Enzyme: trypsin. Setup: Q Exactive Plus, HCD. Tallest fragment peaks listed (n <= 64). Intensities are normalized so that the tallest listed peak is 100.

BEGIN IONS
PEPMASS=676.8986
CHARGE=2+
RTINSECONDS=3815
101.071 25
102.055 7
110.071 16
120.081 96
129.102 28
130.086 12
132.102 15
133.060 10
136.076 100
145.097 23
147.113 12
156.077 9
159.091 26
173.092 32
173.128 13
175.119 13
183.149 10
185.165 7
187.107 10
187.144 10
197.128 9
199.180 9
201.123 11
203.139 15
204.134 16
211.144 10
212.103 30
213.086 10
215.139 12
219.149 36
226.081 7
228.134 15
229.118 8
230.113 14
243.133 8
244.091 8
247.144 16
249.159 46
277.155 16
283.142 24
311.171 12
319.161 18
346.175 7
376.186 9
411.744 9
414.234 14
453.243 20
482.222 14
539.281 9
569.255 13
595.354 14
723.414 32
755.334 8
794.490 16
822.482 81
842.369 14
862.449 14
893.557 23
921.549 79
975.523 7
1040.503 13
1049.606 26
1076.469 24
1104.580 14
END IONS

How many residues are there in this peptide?
It contains 12 residues.

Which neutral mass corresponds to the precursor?
The expression (m/z − 1.00728) × 2 evaluates to 1351.783 Da.

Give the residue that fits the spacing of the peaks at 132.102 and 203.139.
The difference is 71.037, which corresponds to alanine (A), residue mass 71.037.

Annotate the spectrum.
y1 +L 132.102, y2 +A 203.139, b5 595.354, b6 +Q 723.414, b7 +V 822.482, b7++ 411.744, b8 +V 921.549, b9 +Q 1049.606, y4-H2O 414.234, a7 794.490, a8 893.557, imm(Q) 101.071

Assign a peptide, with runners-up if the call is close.
RPLIDQVVQTAL [99%]

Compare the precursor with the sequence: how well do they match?
Referenced to the computed m/z of 676.8985, the error is +0.2 ppm.